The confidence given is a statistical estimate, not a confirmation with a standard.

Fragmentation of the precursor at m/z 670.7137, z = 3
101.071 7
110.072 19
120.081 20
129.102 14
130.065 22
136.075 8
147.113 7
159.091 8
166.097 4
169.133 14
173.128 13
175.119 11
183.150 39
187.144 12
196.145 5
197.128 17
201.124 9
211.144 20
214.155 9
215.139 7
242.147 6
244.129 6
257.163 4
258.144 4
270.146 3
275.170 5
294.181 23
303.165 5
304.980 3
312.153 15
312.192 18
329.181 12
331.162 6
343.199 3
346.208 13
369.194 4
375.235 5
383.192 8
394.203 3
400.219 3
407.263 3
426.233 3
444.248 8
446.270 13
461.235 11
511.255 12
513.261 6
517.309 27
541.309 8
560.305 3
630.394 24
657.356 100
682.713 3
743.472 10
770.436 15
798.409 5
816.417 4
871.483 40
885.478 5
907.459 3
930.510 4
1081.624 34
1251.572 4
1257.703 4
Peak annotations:
mz,ion
657.356,y6
871.483,y8
1081.624,y10
294.181,PIT-H2O internal
312.192,PIT internal
312.153,PVD internal
770.436,y7
129.102,y1-H2O
173.128,a2
346.208,y3
329.181,y6^2
461.235,y4
201.124,b2
159.091,imm. W
383.192,PVDA internal
444.248,b5
541.309,y10^2
147.113,y1
101.071,imm. Q
244.129,SGV internal
331.162,SSGV internal
798.409,b8-H2O
275.170,y2
258.144,y2-NH3
816.417,b8
560.305,y5
426.233,b5-H2O
343.199,SGVV internal
270.146,b3-H2O
Rank 1: LSSGVVWSLPITLPVDAQK
Posterior probability: 99%
Mods: none
Elemental formula: C93H152N22O27
Precursor error: -0.2 ppm
Bonds covered: 12 of 18
Organism: Bacillus subtilis
Neutral mass: 2009.119 Da

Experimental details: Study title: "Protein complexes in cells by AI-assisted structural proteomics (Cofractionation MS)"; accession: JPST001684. Biological source: Bacillus subtilis subsp. subtilis str. 168. Sample details: strain: 168. The proteins had been digested by trypsin. The peptides were measured on Q Exactive.